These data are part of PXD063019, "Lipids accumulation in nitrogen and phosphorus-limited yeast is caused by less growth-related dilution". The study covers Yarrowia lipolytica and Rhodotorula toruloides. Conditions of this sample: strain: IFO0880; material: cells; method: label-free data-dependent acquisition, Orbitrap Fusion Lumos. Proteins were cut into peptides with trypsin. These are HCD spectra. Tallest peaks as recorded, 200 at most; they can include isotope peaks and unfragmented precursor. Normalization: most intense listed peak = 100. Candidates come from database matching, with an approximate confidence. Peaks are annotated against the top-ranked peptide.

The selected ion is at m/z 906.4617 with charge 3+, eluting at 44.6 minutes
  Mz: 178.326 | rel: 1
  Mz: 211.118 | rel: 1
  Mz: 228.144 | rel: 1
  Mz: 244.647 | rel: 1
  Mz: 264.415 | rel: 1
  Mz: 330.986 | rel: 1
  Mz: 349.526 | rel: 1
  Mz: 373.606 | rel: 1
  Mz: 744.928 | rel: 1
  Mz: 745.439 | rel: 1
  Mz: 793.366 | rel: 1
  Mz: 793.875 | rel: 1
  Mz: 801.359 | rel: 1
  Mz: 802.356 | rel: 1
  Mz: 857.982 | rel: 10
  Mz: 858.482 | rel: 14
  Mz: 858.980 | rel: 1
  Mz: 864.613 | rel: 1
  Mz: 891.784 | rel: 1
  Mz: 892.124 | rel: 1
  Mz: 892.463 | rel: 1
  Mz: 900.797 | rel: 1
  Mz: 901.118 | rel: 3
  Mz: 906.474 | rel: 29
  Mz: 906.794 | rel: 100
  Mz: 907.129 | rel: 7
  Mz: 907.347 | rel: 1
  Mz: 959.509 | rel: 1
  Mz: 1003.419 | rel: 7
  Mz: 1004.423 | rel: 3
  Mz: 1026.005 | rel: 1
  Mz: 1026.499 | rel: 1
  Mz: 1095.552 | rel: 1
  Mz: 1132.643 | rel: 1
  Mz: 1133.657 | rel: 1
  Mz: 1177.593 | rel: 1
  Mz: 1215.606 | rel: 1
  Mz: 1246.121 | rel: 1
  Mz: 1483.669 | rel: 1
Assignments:
ion	m/z
b2-17	211.118
b2	228.144
y14^2	744.928
b14^2	793.366
b14^2+i	793.875
b7	801.359
b7+i	802.356
y16^2	857.982
y16^2+i	858.482
y16^2+2i	858.980
b9	1003.419
b9+i	1004.423
b19^2	1026.005
b19^2+i	1026.499
y21^2	1095.552
y11	1132.643
Sequence: ARHYGTDSDPEVTRPGTPLPPLANR - fairly confident, 90%
Modified residues: none; Formula: C117H185N37O38; Theoretical neutral mass: 2716.3681 Da; Error: -1.8 ppm; Intensity explained: 22%; Cleavages seen: 7 of 24; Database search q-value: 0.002; Precursor neutral mass: 2716.363 Da; Residues whose order the peaks leave open: A1-R2, H3-Y4, G5-D7, S8-D9, P10-E11, V12-R14, P15-L19, P20-R25